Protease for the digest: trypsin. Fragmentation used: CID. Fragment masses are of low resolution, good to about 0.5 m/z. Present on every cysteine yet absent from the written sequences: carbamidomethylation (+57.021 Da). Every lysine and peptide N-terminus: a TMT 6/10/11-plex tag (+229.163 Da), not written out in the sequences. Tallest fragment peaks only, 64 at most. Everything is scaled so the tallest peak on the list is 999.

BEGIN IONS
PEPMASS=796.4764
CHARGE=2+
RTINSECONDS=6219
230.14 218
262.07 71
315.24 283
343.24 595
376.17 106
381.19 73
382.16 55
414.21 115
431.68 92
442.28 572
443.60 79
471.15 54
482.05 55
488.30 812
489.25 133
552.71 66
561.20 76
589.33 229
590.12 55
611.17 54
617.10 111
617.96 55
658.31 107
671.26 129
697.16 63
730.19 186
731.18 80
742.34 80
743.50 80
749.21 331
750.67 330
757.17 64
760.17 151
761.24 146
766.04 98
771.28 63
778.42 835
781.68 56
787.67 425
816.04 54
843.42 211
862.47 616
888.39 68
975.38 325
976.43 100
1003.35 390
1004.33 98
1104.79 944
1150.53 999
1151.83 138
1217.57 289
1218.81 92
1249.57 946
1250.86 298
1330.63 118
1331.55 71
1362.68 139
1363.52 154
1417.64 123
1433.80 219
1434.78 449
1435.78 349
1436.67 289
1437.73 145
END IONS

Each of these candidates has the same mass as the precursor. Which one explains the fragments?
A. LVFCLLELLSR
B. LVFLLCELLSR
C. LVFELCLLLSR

Choice A (LVFCLLELLSR). Matches among the b and y ions: 18 for A, 15 for B and 14 for C.

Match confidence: near certain, 99%
Explained peaks: 262.07 (y2), 488.30 (y4), 617.10 (y5), 730.19 (y6), 843.42 (y7), 1003.35 (y8), 1150.53 (y9), 1249.57 (y10), 343.24 (b1), 442.28 (b2), 589.33 (b3), 749.21 (b4), 862.47 (b5), 975.38 (b6), 1217.57 (b8), 1330.63 (b9), 1417.64 (b10), 471.15 (y4-NH3), 315.24 (a1), 414.21 (a2), 561.20 (a3), 787.67 (precursor-H2O++), 489.25 (y4 isotope), 617.96 (y5 isotope), 731.18 (y6 isotope), 976.43 (b6 isotope), 1004.33 (y8 isotope), 1331.55 (b9 isotope)